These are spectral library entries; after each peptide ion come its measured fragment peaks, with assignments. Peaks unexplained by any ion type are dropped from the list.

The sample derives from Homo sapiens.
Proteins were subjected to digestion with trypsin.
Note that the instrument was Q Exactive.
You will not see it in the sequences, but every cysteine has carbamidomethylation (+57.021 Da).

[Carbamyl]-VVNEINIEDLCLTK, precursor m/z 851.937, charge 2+
130.086 95 y1-NH3+
143.082 451 b1+
147.113 251 y1+
214.118 390 int VN
216.098 77 int NE-CO
226.082 220 int NE-H2O
228.132 64 int IN
230.149 69 y2-H2O+
242.149 326 b2+
244.092 627 int NE
248.161 239 y2+
343.162 679 int VNE
356.191 354 b3+
361.246 93 y3+
485.235 659 b4+
521.274 502 y4+
634.357 353 y5+
749.385 385 y6+
878.428 735 y7+
1105.551 999 y9+
1218.635 442 y10+
ID confidence: 0.90

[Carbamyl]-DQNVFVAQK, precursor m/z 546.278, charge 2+
120.081 156 imm(F)
129.102 258 y1-H2O+
130.085 150 y1-NH3+
131.045 164 a1+
147.113 325 y1+
159.040 257 b1+
200.103 264 int AQ
219.149 142 int VF-CO
247.144 317 int VF
258.144 413 y2-NH3+
275.172 167 y2+
287.098 236 b2+
318.179 73 int FVA
346.208 898 y3+
361.187 150 int NVF
384.114 75 b3-NH3+
401.141 330 b3+
445.276 499 y4+
500.208 245 b4+
592.345 999 y5+
691.417 275 y6+
805.454 242 y7+
ID confidence: 0.90